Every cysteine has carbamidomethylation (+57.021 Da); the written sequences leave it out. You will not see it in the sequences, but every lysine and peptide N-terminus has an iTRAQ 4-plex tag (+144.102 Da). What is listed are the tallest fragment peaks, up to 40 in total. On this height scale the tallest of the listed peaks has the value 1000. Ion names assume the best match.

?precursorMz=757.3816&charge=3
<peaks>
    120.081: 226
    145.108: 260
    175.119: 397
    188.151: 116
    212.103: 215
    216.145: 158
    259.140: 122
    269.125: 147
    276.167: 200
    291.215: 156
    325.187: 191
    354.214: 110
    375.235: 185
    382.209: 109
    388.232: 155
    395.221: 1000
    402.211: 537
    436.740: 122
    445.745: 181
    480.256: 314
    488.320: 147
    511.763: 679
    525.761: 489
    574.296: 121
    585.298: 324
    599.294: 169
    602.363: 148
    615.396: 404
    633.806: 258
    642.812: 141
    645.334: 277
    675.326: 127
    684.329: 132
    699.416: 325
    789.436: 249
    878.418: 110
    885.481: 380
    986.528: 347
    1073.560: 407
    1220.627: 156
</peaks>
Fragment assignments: y1+ +R 175.119 | y2+ +T 276.167 | y3+ +V 375.235 | y4+ +L 488.320 | y5+ +N 602.363 | y6+ +P 699.416 | y8+ +EG 885.481 | y9+ +T 986.528 | y10+ +S 1073.560 | y11+ +F 1220.627 | b1+ +A 216.145 | b3+ +AD 402.211 | b5+ +KD 789.436 | b5++ 395.221 | b6++ +T 445.745 | b7++ +C 525.761 | b8++ +F 599.294 | b9++ +S 642.812 | y2-NH3+ 259.140 | b6-H2O++ 436.740 | b9-H2O++ 633.806 | b10-H2O++ 684.329 | a1+ 188.151 | internal PN 212.103 | internal GPN 269.125 | internal PNL 325.187 | internal GPNL 382.209 | internal DK 388.232 | internal ADKD 574.296 | immonium F 120.081 | cleaved tag 145.108
Possible sequences:
1) AADKDTCFSTEGPNLVTR, probability 99%
Modified residues: only the fixed ones | Backbone bonds with an ion: 14 of 17 | Protein's organism: Mus musculus | Order not shown by the fragments: A2-D3, K4-D5, E11-G12

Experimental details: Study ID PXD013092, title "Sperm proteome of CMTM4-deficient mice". Origin (species): Mus musculus. Recorded for this sample: material: sperm; itraq mix: Cmtm4 knockout and wild type. The digesting enzyme was trypsin. Instrument for these spectra: Q Exactive.